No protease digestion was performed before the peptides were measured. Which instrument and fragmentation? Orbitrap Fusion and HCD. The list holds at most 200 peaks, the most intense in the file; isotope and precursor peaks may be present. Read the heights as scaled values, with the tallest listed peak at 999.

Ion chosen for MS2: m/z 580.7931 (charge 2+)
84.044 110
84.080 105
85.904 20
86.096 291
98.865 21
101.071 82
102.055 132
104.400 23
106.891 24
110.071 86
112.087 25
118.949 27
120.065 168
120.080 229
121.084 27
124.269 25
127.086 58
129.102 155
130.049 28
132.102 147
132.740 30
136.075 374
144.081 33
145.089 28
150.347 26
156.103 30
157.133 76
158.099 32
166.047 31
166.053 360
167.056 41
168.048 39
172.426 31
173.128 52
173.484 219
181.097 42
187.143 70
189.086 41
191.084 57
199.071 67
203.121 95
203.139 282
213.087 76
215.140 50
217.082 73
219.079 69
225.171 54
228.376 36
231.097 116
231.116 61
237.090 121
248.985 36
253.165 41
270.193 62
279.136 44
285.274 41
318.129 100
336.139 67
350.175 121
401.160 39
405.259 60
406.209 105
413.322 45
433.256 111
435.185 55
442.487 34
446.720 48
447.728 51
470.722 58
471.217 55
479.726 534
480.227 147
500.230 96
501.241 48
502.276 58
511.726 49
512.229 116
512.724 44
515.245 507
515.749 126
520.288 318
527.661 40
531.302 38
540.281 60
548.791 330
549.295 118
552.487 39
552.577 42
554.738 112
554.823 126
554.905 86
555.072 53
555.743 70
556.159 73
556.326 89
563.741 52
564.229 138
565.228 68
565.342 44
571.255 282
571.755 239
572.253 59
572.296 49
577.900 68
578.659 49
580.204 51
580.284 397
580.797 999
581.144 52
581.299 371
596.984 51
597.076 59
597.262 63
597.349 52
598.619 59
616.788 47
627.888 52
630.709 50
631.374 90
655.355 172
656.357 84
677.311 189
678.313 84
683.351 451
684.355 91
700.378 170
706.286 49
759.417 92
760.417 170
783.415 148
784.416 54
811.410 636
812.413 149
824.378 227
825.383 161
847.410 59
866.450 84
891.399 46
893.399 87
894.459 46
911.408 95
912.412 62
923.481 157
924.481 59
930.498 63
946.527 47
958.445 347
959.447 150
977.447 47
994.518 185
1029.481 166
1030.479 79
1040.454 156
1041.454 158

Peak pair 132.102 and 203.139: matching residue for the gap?
The gap equals 71.037 and corresponds to alanine (A), which has a residue mass of 71.037.

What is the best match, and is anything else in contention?
RIYSYQM(ox)AL
Reliability: 0.99

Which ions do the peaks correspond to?
Q-NH3 immonium 84.044 | L/I immonium 86.096 | Q immonium 101.071 | R-NH3 immonium 112.087 | y(1) 132.102 | Y immonium 136.075 | y(2) 203.139 | b(2)-NH3 253.165 | b(2) 270.193 | y(3) 350.175 | a(3) 405.259 | b(6)++ 406.209 | b(3) 433.256 | b(7)-H2O++ 470.722 | b(7)-NH3++ 471.217 | b(7)++ 479.726 | b(7)++ iso1 480.227 | b(4)-H2O 502.276 | b(8)++ 515.245 | b(8)++ iso1 515.749 | b(4) 520.288 | p-CH4SO++ 548.791 | p-CH4SO++ iso1 549.295 | p++ 580.797 | p++ iso1 581.299 | a(5) 655.355 | a(5) iso1 656.357 | b(5) 683.351 | b(5) iso1 684.355 | a(6) 783.415 | a(6) iso1 784.416 | b(6) 811.410 | b(6) iso1 812.413 | y(7) 891.399 | b(7) 958.445 | b(7) iso1 959.447 | b(8) 1029.481 | b(8) iso1 1030.479

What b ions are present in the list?
b2, b3, b4, b5, b6, b7 and b8.

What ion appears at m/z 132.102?
That's y(1) at m/z 132.102, in other words the last residue (L), charge 1+.